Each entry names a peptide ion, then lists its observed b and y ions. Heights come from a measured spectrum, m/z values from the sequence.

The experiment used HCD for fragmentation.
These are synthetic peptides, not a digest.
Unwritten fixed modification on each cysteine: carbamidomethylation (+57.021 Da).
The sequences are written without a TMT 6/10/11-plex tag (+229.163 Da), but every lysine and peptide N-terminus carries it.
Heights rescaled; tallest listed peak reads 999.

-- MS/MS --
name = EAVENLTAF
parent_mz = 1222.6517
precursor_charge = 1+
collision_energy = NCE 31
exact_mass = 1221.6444
# ProductMz, Relative intensity, Annotation
237.123, 10, y_2+
359.213, 240, b_1+
430.250, 430, b_2+
529.318, 480, b_3+
658.361, 569, b_4+
772.404, 999, b_5+
885.488, 669, b_6+
986.536, 490, b_7+
1057.573, 240, b_8+

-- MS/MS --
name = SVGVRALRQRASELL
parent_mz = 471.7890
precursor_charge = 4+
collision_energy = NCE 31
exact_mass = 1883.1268
# ProductMz, Relative intensity, Annotation
132.102, 743, y_1+
245.186, 102, y_2+
317.202, 26, b_1+
356.900, 154, b_8+++
364.734, 77, b_5++
399.586, 26, b_9+++
438.265, 26, y_11+++
451.619, 77, b_10+++
473.292, 154, b_3+
504.309, 77, b_12+++
523.318, 51, y_14+++
547.323, 999, b_13+++
572.361, 51, b_4+
578.844, 102, y_10++
585.018, 589, b_14+++
816.457, 26, y_7+

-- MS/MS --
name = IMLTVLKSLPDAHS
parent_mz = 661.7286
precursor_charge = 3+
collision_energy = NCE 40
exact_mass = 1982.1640
# ProductMz, Relative intensity, Annotation
243.109, 470, y_2+
314.146, 190, y_3+
343.254, 360, b_1+
429.173, 20, y_4+
474.295, 280, b_2+
526.226, 160, y_5+
587.379, 250, b_3+
629.422, 470, b_7++
639.310, 20, y_6+
672.938, 829, b_8++
688.427, 280, b_4+
729.480, 440, b_9++
787.495, 210, b_5+
835.520, 999, b_11++
871.039, 130, b_12++
900.579, 110, b_6+

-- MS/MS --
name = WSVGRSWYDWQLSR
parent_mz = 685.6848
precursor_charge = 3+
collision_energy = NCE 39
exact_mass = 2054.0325
# ProductMz, Relative intensity, Annotation
175.119, 435, y_1+
262.151, 81, y_2+
375.235, 81, y_3+
408.240, 177, b_5++
416.250, 97, b_1+
451.756, 48, b_6++
503.294, 210, y_4+
544.796, 48, b_7++
602.350, 97, b_3+
626.327, 64, b_8++
659.371, 64, b_4+
683.841, 999, b_9++
689.373, 806, y_5+
776.886, 129, y_12++
804.400, 177, y_6+
815.473, 16, b_5+
820.402, 81, y_13++
840.910, 177, b_11++
897.452, 16, b_12++
940.968, 48, b_13++
967.463, 113, y_7+
1153.542, 32, y_8+
1240.575, 48, y_9+

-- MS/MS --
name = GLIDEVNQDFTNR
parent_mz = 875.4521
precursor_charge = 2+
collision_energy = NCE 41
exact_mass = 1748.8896
# ProductMz, Relative intensity, Annotation
175.119, 470, y_1+
287.192, 619, b_1+
289.162, 110, y_2+
390.210, 100, y_3+
400.276, 699, b_2+
513.360, 290, b_3+
537.278, 999, y_4+
628.387, 909, b_4+
652.305, 80, y_5+
757.429, 839, b_5+
780.363, 50, y_6+
856.498, 290, b_6+
894.406, 90, y_7+
970.541, 160, b_7+
993.475, 160, y_8+
1098.599, 30, b_8+
1122.517, 350, y_9+
1213.626, 180, b_9+
1237.544, 150, y_10+
1350.628, 90, y_11+
1463.713, 50, y_12+
1575.785, 70, b_12+

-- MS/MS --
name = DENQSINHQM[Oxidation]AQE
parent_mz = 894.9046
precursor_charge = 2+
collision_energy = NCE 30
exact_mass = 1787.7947
# ProductMz, Relative intensity, Annotation
345.197, 116, b_1+
474.240, 116, b_2+
494.192, 101, y_4+
584.283, 304, b_8++
588.283, 58, b_3+
622.250, 87, y_5+
648.312, 999, b_9++
716.341, 174, b_4+
721.830, 825, b_10++
757.349, 695, b_11++
759.309, 188, y_6+
803.373, 203, b_5+
821.378, 767, b_12++
873.352, 217, y_7+
916.457, 376, b_6+
1030.500, 449, b_7+
1073.468, 58, y_9+
1167.559, 319, b_8+
1295.618, 101, b_9+

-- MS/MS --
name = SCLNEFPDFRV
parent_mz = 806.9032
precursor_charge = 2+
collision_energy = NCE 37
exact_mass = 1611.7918
# ProductMz, Relative intensity, Annotation
274.187, 30, y_2+
317.202, 100, b_1+
421.256, 999, y_3+
477.233, 130, b_2+
590.317, 80, b_3+
633.336, 40, y_5+
704.360, 120, b_4+
748.364, 20, b_10++
780.404, 70, y_6+
833.402, 250, b_5+
980.471, 110, b_6+
1023.489, 20, y_8+
1192.551, 140, b_8+